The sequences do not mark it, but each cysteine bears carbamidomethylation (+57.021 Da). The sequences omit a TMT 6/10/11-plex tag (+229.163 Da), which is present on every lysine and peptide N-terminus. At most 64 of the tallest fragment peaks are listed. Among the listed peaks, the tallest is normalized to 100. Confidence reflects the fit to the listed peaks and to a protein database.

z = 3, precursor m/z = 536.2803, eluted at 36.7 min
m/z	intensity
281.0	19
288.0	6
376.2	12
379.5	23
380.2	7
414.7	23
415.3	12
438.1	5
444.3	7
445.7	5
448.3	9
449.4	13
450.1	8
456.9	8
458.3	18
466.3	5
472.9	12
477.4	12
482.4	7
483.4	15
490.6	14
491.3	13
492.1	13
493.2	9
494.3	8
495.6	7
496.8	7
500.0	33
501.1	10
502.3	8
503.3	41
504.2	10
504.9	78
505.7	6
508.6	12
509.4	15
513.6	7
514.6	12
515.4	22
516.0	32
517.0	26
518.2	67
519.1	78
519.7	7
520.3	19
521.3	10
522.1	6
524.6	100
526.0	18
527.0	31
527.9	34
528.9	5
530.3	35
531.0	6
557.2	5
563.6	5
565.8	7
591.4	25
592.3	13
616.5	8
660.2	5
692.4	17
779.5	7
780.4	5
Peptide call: DHQM[Oxidation]ASTGGTK - 95%
Mods: oxidation on M4
Theoretical neutral mass: 1605.8187 Da
Precursor error: +0.3 ppm
Intensity explained: 19%
Protein match: Transient receptor potential cation channel subfamily M member 4 (TRPM4, Q8TD43)
Position in protein: 172-182
Observed mass: 1605.819 Da
Peaks accounted for:
ion	m/z
y1	376.2
b4(2+)	379.5
b5(2+)	414.7
b6-H2O(2+)	449.4
b6(2+)	458.3
y2	477.4
b2	482.4
precursor-H2O(3+)	530.3
y9(2+)	563.6
b9(2+)	565.8
y4	591.4
b10(2+)	616.5
y5	692.4
y6	779.5

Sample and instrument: Taxonomy: Homo sapiens. The proteins had been digested by trypsin. Fragmentation was carried out by CID, with Orbitrap Fusion as the instrument. Fragment tolerance: 0.5 m/z.